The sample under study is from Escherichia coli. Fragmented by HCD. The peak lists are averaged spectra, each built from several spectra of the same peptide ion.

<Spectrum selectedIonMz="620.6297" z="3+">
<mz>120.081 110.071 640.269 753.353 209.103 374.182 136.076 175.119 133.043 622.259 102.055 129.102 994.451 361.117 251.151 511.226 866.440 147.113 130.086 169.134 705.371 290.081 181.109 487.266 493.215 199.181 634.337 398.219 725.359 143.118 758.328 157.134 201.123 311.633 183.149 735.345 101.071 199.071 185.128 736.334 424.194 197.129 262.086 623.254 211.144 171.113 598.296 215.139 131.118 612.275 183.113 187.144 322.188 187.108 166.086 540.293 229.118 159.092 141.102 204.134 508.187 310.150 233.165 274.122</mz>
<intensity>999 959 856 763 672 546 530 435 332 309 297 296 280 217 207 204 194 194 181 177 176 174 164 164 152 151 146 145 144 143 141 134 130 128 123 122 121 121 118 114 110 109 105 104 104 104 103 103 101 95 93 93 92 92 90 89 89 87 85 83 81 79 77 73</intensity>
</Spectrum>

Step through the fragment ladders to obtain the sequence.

The neutral mass of the precursor (m/z 620.6297, 3+) is 1858.867 Da.

The y series is read from the C-terminus and starts from water plus a proton (19.018):
y1 166.086: +147.068 = F
y3 374.182: +208.096 = tentatively A + H, order unknown
y4 487.266: +113.084 = L/I
y5 634.337: +147.071 = F
y6 705.371: +71.034 = A
y8 994.451: +289.080 = tentatively C + W, order unknown
The whole peptide (MH+) lies 865.42 above the last y ion, matching unidentified residues

The b-ion series, read from the N-terminus, with a start of 1.007 (one proton):
b2 209.103: +208.096 = tentatively A + H, order unknown
b3 310.150: +101.047 = T
b4 424.194: +114.044 = N
b5 511.226: +87.032 = S
b6 640.269: +129.043 = E
b7 753.353: +113.084 = L/I
b8 866.440: +113.087 = L/I

That gives <208.096>TNSELL<289.080>AFL<208.096>F; these steps do not settle the rest. L stands for leucine or isoleucine, which have the same mass.

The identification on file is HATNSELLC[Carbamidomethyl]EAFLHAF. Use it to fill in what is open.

208.096 = HA (calculated 208.096)
289.080 = C[Carbamidomethyl]E (calculated 289.073)
208.096 = HA (calculated 208.096)
Its calculated mass is 1858.867 Da, and the precursor gives 1858.867.

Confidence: 0.99
Peak assignments:
mz,ion
102.06,immonium E
110.07,immonium H
120.08,immonium F
133.04,immonium C(cam)
166.09,y(1)
181.11,a(2)
209.10,b(2)
251.15,internal LH
262.09,internal C[Carbamidomethyl]E-CO
274.12,internal LC[Carbamidomethyl]
290.08,internal C[Carbamidomethyl]E
310.15,b(3)
311.63,b(6)-H2O^2
322.19,internal LHA
361.12,internal C[Carbamidomethyl]EA
374.18,y(3)
398.22,internal FLH
424.19,b(4)
487.27,y(4)
493.22,b(5)-H2O
508.19,internal C[Carbamidomethyl]EAF
511.23,b(5)
612.28,a(6)
622.26,b(6)-H2O
623.25,b(6)-H2O 13C
634.34,y(5)
640.27,b(6)
705.37,y(6)
725.36,a(7)
735.35,b(7)-H2O
753.35,b(7)
866.44,b(8)
994.45,y(8)